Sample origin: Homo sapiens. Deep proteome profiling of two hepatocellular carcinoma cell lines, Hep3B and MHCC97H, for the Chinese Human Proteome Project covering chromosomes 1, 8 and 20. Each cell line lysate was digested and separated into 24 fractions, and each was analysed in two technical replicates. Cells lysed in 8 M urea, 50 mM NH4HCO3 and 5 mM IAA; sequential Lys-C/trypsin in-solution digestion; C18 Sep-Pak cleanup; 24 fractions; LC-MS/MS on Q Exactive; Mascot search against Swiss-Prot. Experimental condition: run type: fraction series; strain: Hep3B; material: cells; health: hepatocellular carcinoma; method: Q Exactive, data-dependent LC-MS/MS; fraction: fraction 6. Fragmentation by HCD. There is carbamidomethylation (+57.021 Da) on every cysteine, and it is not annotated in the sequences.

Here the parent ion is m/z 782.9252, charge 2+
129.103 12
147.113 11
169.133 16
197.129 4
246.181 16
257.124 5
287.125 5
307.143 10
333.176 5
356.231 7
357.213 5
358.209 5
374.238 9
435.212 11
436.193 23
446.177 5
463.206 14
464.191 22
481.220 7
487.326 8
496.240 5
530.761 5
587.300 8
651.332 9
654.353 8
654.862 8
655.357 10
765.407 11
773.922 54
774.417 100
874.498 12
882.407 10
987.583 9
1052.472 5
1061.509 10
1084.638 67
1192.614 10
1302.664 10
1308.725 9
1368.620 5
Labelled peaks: {"y1 +K": 147.113, "y2 +V": 246.181, "y3 +Q": 374.238, "y4 +I": 487.326, "y8": 874.498, "y9 +L": 987.583, "y10 +P": 1084.638, "y12 +SH": 1308.725, "y12(2+)": 654.862, "b2 +QQ": 257.124, "b4 +SH": 481.220, "y1-H2O": 129.103, "y3-H2O": 356.231, "y3-NH3": 357.213, "b4-H2O": 463.206, "b4-NH3": 464.191, "b10-NH3": 1061.509, "b10-H2O(2+)": 530.761, "b11-H2O(2+)": 587.300, "b12-H2O(2+)": 651.332, "parent-H2O(2+)": 773.922, "parent-NH3(2+)": 774.417}
Candidates, best first:
  QQSHPLSATQIQVK (almost certain, 99%)
Mods: none | Calculated mass: 1563.8369 Da | Matched intensity: 72% | Backbone bonds with an ion: 8 of 13 | Measured neutral mass: 1563.836 Da | Order not shown by the fragments: S3-H4, S7-Q10